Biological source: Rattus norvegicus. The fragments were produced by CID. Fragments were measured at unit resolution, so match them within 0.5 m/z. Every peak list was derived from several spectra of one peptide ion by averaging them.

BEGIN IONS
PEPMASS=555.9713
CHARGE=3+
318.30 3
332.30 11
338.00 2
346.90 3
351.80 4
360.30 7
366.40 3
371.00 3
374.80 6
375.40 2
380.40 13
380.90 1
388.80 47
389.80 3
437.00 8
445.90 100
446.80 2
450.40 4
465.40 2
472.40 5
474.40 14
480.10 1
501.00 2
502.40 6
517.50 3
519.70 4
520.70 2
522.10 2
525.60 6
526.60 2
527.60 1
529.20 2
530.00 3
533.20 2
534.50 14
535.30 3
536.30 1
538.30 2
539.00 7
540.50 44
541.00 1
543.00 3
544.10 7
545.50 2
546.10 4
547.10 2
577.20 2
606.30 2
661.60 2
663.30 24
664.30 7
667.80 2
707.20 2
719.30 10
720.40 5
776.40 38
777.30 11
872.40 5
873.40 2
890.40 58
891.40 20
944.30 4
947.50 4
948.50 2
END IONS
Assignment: IGTYEVLNGSRLCIK
Reliability: 0.90
Next best: none found
Elemental formula: C73H124N20O22S | Intensity explained: 57% | From protein: Lysosome-associated membrane glycoprotein 3 (Lamp3, Q5XI99) | Protein positions: 218-232 | Taxon: Rattus norvegicus
Fragment assignments: 719.30 y6, 502.40 y9 2+, 663.30 b6, 332.30 b6 2+, 947.50 b9, 474.40 b9 2+, 388.80 y7 2+ or b7 2+, 445.90 y8 2+ or b8 2+, 776.40 y7 or b7, 890.40 y8 or b8, 664.30 b6 isotope, 720.40 y6 isotope, 948.50 b9 isotope